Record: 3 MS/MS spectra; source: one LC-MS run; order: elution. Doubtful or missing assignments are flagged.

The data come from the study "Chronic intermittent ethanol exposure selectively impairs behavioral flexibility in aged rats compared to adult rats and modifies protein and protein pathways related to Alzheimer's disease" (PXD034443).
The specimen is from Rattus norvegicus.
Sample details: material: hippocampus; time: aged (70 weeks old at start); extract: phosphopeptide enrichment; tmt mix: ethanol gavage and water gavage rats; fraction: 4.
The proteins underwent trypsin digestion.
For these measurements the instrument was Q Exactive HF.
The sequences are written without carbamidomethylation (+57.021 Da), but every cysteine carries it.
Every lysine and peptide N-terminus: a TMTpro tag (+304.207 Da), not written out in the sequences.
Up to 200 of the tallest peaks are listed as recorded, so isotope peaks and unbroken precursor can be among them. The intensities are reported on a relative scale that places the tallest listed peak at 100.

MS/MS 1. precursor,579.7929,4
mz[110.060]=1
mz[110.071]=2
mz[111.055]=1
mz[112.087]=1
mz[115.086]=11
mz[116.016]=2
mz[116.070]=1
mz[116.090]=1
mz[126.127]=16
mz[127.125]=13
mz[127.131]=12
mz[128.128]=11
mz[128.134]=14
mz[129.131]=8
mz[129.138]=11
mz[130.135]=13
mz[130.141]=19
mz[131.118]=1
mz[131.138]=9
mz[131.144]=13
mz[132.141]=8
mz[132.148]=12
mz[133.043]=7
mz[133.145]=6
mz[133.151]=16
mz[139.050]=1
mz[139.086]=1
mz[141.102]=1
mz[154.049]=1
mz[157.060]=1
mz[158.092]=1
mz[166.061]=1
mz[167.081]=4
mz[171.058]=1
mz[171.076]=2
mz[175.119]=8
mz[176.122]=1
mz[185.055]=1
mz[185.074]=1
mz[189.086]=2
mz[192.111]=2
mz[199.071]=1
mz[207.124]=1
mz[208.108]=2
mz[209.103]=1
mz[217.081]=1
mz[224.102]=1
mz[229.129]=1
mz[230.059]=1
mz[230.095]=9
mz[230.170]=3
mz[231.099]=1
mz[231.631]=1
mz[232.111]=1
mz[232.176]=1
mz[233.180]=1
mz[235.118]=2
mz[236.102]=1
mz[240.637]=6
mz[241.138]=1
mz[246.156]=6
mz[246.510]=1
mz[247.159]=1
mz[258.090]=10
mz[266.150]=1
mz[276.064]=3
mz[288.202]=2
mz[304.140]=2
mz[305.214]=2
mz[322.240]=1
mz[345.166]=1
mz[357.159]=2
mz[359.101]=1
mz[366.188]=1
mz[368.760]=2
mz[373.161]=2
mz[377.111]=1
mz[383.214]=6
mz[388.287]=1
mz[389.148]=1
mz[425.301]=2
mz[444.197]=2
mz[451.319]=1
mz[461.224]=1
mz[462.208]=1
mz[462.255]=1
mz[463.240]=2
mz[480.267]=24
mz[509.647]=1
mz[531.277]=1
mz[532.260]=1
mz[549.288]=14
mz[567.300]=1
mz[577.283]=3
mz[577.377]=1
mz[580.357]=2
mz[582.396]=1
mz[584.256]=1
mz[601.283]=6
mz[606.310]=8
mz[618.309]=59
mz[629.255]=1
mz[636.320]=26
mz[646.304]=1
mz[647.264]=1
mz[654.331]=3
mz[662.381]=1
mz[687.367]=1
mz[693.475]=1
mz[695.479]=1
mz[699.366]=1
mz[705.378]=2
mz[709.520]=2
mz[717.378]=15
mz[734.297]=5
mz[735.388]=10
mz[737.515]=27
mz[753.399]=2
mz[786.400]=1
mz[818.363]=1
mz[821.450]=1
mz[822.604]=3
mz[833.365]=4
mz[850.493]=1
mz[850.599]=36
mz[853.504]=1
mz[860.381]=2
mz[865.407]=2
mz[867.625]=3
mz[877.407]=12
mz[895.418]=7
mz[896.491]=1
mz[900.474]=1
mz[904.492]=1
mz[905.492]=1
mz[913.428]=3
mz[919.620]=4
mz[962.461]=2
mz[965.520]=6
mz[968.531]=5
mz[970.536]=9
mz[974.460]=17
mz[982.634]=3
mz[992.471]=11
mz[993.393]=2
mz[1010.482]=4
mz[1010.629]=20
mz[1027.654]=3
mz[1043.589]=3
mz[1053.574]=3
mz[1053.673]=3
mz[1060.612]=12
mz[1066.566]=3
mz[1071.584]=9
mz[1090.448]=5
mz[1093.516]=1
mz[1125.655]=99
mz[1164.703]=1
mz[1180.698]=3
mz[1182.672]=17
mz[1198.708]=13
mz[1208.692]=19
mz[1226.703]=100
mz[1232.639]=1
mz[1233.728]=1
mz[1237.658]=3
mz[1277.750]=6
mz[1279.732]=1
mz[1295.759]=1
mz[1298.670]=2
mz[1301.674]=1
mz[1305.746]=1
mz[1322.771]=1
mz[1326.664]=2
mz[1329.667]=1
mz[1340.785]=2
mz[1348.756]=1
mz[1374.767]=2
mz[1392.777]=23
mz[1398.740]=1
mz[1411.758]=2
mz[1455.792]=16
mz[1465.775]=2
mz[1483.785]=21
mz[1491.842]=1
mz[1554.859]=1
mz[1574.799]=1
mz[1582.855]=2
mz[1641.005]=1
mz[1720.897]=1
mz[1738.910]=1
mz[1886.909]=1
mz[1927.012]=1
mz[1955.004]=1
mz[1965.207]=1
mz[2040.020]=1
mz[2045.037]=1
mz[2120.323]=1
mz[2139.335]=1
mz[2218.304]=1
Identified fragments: 175.12 = y1 | 246.16 = y2 | 383.21 = y3 | 192.11 = y3^2 | 480.27 = y4 | 240.64 = y4^2 | 647.26 = y5 | 734.30 = y6 | 833.37 = y7 | 993.39 = y8 | 1090.45 = y9 | 737.52 = b1 | 850.60 = b2 | 1010.63 = b3 | 1125.66 = b4 | 1226.70 = b5 | 662.38 = b6^2 | 1483.79 = b7 | 1582.86 = b8 | 158.09 = y1-NH3 | 229.13 = y2-NH3 | 366.19 = y3-NH3 | 462.26 = y4-H2O | 463.24 = y4-NH3 | 549.29 = y5-H3PO4 | 629.26 = y5-H2O | 636.32 = y6-H3PO4 | 735.39 = y7-H3PO4 | 895.42 = y8-H3PO4 | 992.47 = y9-H3PO4 | 1093.52 = y10-H3PO4 | 1208.69 = b5-H2O | 1305.75 = b6-H2O | 1465.78 = b7-H2O | 1738.91 = b10-H3PO4 | 709.52 = a1 | 822.60 = a2 | 982.63 = a3 | 1198.71 = a5 | 1455.79 = a7 | 1554.86 = a8 | 189.09 = internal-DT-CO | 199.07 = internal-DT-H2O | 207.12 = internal-PH-CO | 209.10 = internal-HA | 217.08 = internal-DT | 230.10 = internal-PC-CO | 235.12 = internal-PH | 258.09 = internal-PC | 276.06 = internal-CD | 357.16 = internal-PCV | 359.10 = internal-CDT-H2O | 377.11 = internal-CDT | 389.15 = internal-LCD | 110.07 = immonium H | 112.09 = immonium R-NH3 | 133.04 = immonium C(cam) | 305.21 = cleaved tag | 126.13 = tag reporter | 127.13 = tag reporter | 127.13 = tag reporter | 128.13 = tag reporter | 128.13 = tag reporter | 129.13 = tag reporter | 129.14 = tag reporter | 130.14 = tag reporter | 130.14 = tag reporter | 131.14 = tag reporter | 131.14 = tag reporter | 132.14 = tag reporter | 132.15 = tag reporter | 133.15 = tag reporter | 133.15 = tag reporter | 176.12 = y1 isotope | 231.10 = internal-PC-CO isotope | 241.14 = y4^2 isotope | 247.16 = y2 isotope
Shortlist: {"KLCDTPCVSS(+79.97)PHAR": "secure"}
Molecular formula: C82[13C]14H161N24[15N]4O31PS2 | Precursor error: +0.5 ppm | Intensity explained: 67% | Backbone bonds with an ion: 13 of 13

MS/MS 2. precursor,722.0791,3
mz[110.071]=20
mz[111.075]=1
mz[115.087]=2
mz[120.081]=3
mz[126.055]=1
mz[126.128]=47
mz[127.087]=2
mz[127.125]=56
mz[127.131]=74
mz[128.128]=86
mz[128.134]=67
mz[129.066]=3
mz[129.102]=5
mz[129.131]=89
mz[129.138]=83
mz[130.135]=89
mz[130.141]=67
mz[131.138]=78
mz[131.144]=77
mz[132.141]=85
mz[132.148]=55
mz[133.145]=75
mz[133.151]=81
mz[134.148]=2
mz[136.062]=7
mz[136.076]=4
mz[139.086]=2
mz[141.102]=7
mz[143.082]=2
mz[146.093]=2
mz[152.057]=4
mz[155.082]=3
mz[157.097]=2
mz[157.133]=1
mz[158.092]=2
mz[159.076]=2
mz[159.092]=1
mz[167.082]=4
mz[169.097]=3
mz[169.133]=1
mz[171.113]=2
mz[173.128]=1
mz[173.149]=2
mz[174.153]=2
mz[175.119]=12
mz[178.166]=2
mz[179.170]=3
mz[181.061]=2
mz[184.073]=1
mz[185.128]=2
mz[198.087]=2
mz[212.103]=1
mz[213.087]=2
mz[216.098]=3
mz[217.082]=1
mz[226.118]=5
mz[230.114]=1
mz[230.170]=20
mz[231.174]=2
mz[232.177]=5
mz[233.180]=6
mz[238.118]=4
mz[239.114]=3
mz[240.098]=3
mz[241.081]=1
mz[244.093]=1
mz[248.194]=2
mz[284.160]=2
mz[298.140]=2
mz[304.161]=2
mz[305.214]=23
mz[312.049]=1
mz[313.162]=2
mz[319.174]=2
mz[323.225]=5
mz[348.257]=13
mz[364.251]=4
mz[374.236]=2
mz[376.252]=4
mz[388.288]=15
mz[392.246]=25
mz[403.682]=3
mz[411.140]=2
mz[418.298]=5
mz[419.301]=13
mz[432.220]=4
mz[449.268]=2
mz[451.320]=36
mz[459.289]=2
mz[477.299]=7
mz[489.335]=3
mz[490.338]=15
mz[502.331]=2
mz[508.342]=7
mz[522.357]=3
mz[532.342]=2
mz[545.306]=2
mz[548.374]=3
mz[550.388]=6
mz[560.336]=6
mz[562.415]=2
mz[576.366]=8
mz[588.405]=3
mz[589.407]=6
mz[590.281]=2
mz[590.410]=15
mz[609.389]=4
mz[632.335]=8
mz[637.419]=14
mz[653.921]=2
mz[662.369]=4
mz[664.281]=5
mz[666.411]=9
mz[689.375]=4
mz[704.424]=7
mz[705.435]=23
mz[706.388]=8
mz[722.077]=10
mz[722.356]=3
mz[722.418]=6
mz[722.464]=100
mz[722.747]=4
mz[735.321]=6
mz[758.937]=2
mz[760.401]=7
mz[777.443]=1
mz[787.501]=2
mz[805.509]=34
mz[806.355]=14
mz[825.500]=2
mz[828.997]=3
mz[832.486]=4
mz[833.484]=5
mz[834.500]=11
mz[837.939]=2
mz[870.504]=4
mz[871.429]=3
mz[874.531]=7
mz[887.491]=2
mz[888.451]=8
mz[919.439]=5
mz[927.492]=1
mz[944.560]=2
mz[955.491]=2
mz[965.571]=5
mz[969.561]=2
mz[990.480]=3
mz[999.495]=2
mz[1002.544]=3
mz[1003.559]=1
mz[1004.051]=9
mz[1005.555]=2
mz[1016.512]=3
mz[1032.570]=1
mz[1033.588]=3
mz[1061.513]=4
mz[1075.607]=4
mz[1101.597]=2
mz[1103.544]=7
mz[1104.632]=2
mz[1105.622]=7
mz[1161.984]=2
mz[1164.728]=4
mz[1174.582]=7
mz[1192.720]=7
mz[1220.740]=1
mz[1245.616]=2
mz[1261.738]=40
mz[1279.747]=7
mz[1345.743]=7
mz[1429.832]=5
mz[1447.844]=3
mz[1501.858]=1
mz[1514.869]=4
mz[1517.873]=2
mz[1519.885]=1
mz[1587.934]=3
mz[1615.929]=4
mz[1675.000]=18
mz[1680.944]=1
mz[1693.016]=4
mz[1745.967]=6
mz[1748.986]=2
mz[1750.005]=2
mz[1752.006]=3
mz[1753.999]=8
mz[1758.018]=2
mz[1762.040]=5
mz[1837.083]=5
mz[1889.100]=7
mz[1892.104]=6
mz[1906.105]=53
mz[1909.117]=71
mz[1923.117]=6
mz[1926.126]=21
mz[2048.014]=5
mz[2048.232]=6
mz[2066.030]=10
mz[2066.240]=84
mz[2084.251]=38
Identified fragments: 451.32 = y1 | 550.39 = y2 | 637.42 = y3 | 805.51 = y5 | 392.25 = b1 | 560.34 = b3 | 689.38 = b4 | 1192.72 = b6 | 787.50 = y5-H2O | 874.53 = y6-H3PO4 | 653.92 = y7-H3PO4^2 | 1675.00 = y11-H3PO4 | 1261.74 = b7-H3PO4 | 1429.83 = b9-H3PO4 | 758.94 = b10-H3PO4^2 | 1615.93 = b11-H3PO4 | 364.25 = a1 | 532.34 = a3 | 1164.73 = a6 | 722.08 = parent^3 | 298.14 = internal-PAE | 704.42 = internal-AEAK | 305.21 = cleaved tag | 126.13 = tag reporter | 127.13 = tag reporter | 127.13 = tag reporter | 128.13 = tag reporter | 128.13 = tag reporter | 129.13 = tag reporter | 129.14 = tag reporter | 130.14 = tag reporter | 130.14 = tag reporter | 131.14 = tag reporter | 131.14 = tag reporter | 132.14 = tag reporter | 132.15 = tag reporter | 133.15 = tag reporter | 133.15 = tag reporter | 134.15 = tag reporter
Shortlist: {"SPAEAKS(+79.97)PASVK": "secure"}
Molecular formula: C74[13C]21H162N17[15N]6O30P | Precursor error: +1.5 ppm | Intensity explained: 57% | Backbone bonds with an ion: 8 of 11

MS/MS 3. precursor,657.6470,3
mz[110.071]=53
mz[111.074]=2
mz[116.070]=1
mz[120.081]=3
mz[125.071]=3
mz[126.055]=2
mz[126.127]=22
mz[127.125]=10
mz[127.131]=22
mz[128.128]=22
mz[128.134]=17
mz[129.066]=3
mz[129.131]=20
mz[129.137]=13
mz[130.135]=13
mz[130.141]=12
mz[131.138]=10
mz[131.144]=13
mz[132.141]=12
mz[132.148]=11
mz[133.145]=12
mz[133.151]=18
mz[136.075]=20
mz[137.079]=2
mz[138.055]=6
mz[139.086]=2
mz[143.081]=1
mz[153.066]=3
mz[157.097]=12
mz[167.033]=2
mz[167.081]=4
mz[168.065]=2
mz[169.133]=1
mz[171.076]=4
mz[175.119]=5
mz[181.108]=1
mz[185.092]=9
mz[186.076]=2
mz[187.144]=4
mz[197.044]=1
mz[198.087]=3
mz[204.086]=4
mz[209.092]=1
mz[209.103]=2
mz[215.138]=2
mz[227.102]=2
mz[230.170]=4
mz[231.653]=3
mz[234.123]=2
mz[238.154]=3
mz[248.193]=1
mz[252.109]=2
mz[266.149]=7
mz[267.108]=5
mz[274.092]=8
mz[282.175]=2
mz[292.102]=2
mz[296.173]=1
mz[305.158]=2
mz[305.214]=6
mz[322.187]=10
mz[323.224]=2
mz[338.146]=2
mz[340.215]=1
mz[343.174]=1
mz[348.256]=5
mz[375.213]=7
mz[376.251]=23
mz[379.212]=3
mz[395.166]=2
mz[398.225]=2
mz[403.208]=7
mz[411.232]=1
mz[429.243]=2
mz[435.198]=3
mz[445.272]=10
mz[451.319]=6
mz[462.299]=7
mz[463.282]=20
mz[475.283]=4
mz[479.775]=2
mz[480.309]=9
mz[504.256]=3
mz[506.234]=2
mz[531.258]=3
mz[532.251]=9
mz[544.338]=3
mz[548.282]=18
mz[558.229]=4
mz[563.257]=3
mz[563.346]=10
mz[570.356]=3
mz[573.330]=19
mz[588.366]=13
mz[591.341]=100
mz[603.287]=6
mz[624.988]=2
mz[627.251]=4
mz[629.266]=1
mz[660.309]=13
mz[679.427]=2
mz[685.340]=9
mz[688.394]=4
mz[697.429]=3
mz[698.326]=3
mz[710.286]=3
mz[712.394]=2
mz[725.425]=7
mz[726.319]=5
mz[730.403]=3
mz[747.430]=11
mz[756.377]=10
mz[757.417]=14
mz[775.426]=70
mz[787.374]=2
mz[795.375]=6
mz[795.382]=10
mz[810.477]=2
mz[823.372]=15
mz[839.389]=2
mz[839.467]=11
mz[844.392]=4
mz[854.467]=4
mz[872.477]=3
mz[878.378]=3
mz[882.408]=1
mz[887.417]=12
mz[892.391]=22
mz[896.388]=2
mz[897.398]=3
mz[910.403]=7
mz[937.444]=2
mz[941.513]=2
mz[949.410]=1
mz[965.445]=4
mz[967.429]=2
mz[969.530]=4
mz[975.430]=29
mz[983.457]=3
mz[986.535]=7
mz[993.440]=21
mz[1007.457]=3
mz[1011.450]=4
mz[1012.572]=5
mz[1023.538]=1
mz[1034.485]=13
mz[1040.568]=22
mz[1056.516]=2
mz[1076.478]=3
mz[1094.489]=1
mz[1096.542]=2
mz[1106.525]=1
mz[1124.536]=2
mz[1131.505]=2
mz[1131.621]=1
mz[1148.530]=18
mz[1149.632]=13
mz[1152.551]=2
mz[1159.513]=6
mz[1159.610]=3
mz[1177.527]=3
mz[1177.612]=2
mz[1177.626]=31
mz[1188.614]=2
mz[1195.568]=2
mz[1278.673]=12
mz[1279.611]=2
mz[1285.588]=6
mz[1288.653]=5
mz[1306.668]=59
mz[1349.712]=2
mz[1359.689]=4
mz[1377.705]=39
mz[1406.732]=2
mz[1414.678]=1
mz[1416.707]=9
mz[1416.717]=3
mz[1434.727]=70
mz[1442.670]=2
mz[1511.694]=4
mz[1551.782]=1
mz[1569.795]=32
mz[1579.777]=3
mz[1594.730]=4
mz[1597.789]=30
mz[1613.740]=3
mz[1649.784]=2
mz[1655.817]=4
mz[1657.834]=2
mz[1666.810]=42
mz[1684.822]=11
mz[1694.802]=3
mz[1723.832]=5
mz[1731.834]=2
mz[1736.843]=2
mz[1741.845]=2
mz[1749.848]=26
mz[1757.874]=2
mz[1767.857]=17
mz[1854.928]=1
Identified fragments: 175.12 = y1 | 322.19 = y2 | 548.28 = y4 | 685.34 = y5 | 343.17 = y5^2 | 756.38 = y6 | 887.42 = y7 | 1034.49 = y8 | 1148.53 = y9 | 1285.59 = y10 | 937.44 = b5 | 305.16 = y2-NH3 | 531.26 = y4-NH3 | 1131.51 = y9-NH3 | 475.28 = b2-H3PO4 | 588.37 = b3-H3PO4 | 725.43 = b4-H3PO4 | 839.47 = b5-H3PO4 | 986.54 = b6-H3PO4 | 1188.61 = b8-H3PO4 | 624.99 = parent-H3PO4^3 | 110.07 = immonium H | 120.08 = immonium F | 305.21 = cleaved tag | 126.13 = tag reporter | 127.13 = tag reporter | 127.13 = tag reporter | 128.13 = tag reporter | 128.13 = tag reporter | 129.13 = tag reporter | 129.14 = tag reporter | 130.14 = tag reporter | 130.14 = tag reporter | 131.14 = tag reporter | 131.14 = tag reporter | 132.14 = tag reporter | 132.15 = tag reporter | 133.15 = tag reporter | 133.15 = tag reporter | 111.07 = immonium H isotope
Shortlist: {"TS(+79.97)IHNFMAHPEFR": "uncertain", "T(+79.97)SIHNFMAHPEFR": "uncertain"}